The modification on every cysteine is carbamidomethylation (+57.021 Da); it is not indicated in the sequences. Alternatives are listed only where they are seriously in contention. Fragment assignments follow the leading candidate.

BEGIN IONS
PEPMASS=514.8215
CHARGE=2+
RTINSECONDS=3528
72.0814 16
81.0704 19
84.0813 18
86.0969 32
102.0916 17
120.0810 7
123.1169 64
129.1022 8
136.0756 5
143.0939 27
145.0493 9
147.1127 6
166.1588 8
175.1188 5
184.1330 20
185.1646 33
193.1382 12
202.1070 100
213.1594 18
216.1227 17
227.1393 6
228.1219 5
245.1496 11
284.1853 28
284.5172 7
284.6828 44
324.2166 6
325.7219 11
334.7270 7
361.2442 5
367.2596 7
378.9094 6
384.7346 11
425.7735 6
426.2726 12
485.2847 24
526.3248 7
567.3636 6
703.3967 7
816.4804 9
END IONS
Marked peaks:
- immonium V, 72.0814
- immonium K-17, 84.0813
- immonium L/I, 86.0969
- y1-18, 129.1022
- y1, 147.1127
- a2, 185.1646
- b2, 213.1594
- y3, 361.2442
- y7, 703.3967
- y8, 816.4804
Matches: {"VLIGEGVLTK": "65%", "VLLGEGVLTK": "25%"}
The sequence fits with Ile and with Leu.
Observed mass: 1027.628 Da

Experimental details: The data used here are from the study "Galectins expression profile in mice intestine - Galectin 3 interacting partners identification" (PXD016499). Sample origin: Mus musculus. Experimental condition: strain: C57BL/6; material: jejunum enterocytes. Enzyme: trypsin. Precursor fragmentation: HCD.